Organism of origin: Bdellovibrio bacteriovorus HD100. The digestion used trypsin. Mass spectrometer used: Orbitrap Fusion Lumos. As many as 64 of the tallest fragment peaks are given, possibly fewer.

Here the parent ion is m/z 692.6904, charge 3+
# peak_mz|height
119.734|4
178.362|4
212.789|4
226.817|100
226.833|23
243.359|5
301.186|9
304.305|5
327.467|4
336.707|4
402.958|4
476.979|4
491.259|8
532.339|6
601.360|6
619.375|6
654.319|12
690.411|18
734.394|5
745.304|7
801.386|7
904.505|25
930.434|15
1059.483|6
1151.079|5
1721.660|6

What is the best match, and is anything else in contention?
[TMTpro]-NLSAVDLEEFYSQTR, very high

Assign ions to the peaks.
m/z 491.259: y4
m/z 654.319: y5
m/z 801.386: y6
m/z 930.434: y7
m/z 1059.483: y8
m/z 532.339: b2
m/z 619.375: b3
m/z 690.411: b4
m/z 904.505: b6
m/z 601.360: b3-H2O

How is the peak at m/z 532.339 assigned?
At m/z 532.339: b2, corresponding to the first 2 residues (NL), charge 1+.

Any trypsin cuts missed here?
Zero missed sites.

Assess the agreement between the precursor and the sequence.
Since the calculated m/z is 692.6905, the error works out to -0.1 ppm.